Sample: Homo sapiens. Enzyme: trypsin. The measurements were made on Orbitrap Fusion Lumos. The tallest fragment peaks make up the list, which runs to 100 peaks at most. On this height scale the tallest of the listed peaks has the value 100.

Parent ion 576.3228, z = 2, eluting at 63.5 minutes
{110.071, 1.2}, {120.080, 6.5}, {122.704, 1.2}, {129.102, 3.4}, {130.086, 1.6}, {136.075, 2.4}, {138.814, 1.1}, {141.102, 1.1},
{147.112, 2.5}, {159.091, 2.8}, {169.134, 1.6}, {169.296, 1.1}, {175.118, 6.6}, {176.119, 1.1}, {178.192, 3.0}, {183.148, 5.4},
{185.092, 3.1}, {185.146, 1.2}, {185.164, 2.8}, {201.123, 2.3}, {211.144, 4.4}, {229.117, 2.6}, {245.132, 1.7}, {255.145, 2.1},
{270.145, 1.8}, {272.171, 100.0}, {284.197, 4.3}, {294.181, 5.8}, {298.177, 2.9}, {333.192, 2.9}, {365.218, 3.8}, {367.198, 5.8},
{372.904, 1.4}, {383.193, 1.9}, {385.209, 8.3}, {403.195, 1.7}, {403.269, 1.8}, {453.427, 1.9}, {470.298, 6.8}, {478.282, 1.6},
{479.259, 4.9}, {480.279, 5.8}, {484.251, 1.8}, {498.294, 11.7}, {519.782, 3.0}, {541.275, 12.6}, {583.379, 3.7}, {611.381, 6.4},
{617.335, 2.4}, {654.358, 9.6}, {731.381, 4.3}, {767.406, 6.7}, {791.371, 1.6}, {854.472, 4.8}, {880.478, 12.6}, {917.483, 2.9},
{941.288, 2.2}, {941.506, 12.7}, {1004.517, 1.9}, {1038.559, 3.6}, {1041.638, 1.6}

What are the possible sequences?
1. LPSSLLGPDPR 99%

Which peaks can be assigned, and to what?
175.118 y1 | 183.148 a2 | 185.092 int(PS) | 201.123 int(SL) | 211.144 b2 | 255.145 y2-NH3 | 272.171 y2 | 284.197 int(LLG) | 298.177 b3 | 367.198 b4-H2O | 383.193 int(LGPD) | 385.209 b4 | 470.298 a5 | 480.279 b5-H2O | 484.251 y4 | 498.294 b5 | 519.782 y10²⁺ | 541.275 y5 | 583.379 a6 | 611.381 b6 | 654.358 y6 | 854.472 y8 | 880.478 b9 | 941.506 y9 | 1038.559 y10